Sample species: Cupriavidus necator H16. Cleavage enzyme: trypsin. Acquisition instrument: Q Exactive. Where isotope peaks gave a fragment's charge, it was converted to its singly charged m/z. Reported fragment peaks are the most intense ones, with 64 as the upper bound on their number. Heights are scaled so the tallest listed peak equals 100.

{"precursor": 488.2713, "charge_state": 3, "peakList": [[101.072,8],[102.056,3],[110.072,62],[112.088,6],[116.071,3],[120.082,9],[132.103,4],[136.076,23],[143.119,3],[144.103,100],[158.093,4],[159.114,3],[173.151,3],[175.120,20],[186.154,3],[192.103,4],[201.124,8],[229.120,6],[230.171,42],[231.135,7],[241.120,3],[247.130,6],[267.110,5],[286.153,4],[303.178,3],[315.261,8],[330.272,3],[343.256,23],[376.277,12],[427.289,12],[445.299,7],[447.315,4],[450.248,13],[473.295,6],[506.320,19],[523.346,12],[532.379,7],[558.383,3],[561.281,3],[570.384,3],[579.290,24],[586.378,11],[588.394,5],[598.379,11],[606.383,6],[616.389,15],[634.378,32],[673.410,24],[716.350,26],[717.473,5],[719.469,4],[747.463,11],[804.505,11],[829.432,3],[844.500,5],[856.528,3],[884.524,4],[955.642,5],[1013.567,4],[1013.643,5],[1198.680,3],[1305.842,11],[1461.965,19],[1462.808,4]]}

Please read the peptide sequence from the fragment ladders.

Precursor neutral mass is 1461.792 Da (m/z 488.2713, charge state 3+).

In the y series, reading runs from the C-terminus and begins at water plus a proton (19.018):
y1 175.120: +156.102 = R
y2 303.178: +128.058 = Q
y3 450.248: +147.070 = F
y4 579.290: +129.042 = E
y5 716.350: +137.060 = H
y6 829.432: +113.082 = L/I
MH+ minus the last y ion: 633.37 = residues left unassigned

b series (read from the N-terminus; start 1.007, a proton):
b1 343.256: +342.249 = L/I with the terminal +229.16
b2 506.320: +163.064 = Y
b3 634.378: +128.058 = Q
b4 747.463: +113.085 = L/I
b5 884.524: +137.061 = H
b6 1013.567: +129.043 = E
From the last b ion to the whole peptide (MH+ - H2O): 431.22 = residues left unassigned

The match is the peptide (+229.16)-LYQLHEFQR. Its calculated mass is 1461.793 Da. Note that the steps do not separate L from I.

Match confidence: firm
Peaks accounted for: Imm-Q at 101.072 | Imm-E at 102.056 | Imm-H at 110.072 | Imm-R-NH3 at 112.088 | Imm-F at 120.082 | Imm-Y at 136.076 | y1-NH3+ at 158.093 | y1+ at 175.120 | whole tag at 230.171 | int(HE) at 267.110 | y2-NH3+ at 286.153 | y2+ at 303.178 | a1+ at 315.261 | b1+ at 343.256 | y3+ at 450.248 | b2+ at 506.320 | y4-H2O+ at 561.281 | y4+ at 579.290 | a3+ at 606.383 | b3+ at 634.378 | y5+ at 716.350 | a4+ at 719.469 | b4+ at 747.463 | y6+ at 829.432 | a5+ at 856.528 | b5+ at 884.524 | b6+ at 1013.567 | prec+ at 1462.808